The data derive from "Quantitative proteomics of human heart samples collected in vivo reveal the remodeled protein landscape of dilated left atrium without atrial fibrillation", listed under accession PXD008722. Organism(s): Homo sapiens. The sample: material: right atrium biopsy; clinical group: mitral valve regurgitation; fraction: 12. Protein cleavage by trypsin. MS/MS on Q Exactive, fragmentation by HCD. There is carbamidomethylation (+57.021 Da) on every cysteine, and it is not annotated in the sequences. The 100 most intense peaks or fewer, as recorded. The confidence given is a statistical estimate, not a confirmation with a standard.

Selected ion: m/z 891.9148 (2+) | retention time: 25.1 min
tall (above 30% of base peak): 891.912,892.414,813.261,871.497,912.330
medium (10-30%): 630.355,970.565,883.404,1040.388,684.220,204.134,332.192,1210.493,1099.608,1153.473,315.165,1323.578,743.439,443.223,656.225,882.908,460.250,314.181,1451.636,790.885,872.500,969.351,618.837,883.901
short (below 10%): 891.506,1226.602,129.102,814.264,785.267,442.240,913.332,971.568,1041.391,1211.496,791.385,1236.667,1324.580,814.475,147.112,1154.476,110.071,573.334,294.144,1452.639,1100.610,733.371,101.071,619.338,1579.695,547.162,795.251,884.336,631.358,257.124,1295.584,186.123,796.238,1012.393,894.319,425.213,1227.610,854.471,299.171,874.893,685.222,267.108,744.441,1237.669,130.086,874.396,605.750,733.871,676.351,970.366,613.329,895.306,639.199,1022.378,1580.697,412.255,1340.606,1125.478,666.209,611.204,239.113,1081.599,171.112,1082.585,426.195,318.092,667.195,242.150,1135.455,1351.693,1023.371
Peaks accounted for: immonium Q at 101.071, immonium H at 110.071, y(1)-H2O at 129.102, y(1)-NH3 at 130.086, y(1) at 147.112, int(LG) at 171.112, y(2)-H2O at 186.123, y(2) at 204.134, int(HE-CO) at 239.113, int(LQ) at 242.150, int(QQ) at 257.124, int(HE) at 267.108, int(GLQ) at 299.171, y(3)-H2O at 314.181, y(3)-NH3 at 315.165, b(3) at 318.092, y(3) at 332.192, int(LGLQ) at 412.255, y(4)-H2O at 442.240, y(4)-NH3 at 443.223, y(4) at 460.250, b(5) at 547.162, y(5) at 573.334, b(12)²⁺ at 605.750, y(6)-NH3 at 613.329, y(12)²⁺ at 618.837, y(12)²⁺+i at 619.338, y(6) at 630.355, y(6)+i at 631.358, a(6) at 656.225, b(6)-H2O at 666.209, b(6)-NH3 at 667.195, y(13)²⁺ at 676.351, b(6) at 684.220, b(6)+i at 685.222, y(14)²⁺ at 733.371, y(14)²⁺+i at 733.871, y(7) at 743.439, y(7)+i at 744.441, a(7) at 785.267, y(15)²⁺ at 790.885, y(15)²⁺+i at 791.385, b(7)-H2O at 795.251, b(7)-NH3 at 796.238, b(7) at 813.261, b(7)+i at 814.264, y(8) at 814.475, y(9)-NH3 at 854.471, y(9) at 871.497, y(9)+i at 872.500, prec-H2O²⁺ at 882.908, prec-NH3²⁺ at 883.404, prec-NH3²⁺+i at 883.901, a(8) at 884.336, prec²⁺ at 891.912, prec²⁺+i at 892.414, b(8)-H2O at 894.319, b(8)-NH3 at 895.306, b(8) at 912.330, b(8)+i at 913.332, b(9) at 969.351, y(10) at 970.565, y(10)+i at 971.568, a(10) at 1012.393, b(10)-H2O at 1022.378, b(10) at 1040.388, b(10)+i at 1041.391, y(11)-H2O at 1081.599, y(11)-NH3 at 1082.585, y(11) at 1099.608, y(11)+i at 1100.610, a(11) at 1125.478, b(11)-H2O at 1135.455, b(11) at 1153.473, b(11)+i at 1154.476, b(12) at 1210.493, b(12)+i at 1211.496, y(12) at 1236.667, y(12)+i at 1237.669, a(13) at 1295.584, b(13) at 1323.578, b(13)+i at 1324.580, y(13) at 1351.693, b(14) at 1451.636, b(14)+i at 1452.639, b(15) at 1579.695, b(15)+i at 1580.697
Leading candidate: SDDNDHEVGALGLQQGK - 0.99
Mass error: -1.7 ppm
Share of listed intensity explained: 95%
Backbone bonds with an ion: 15 of 16
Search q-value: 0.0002
Measured neutral mass: 1781.815 Da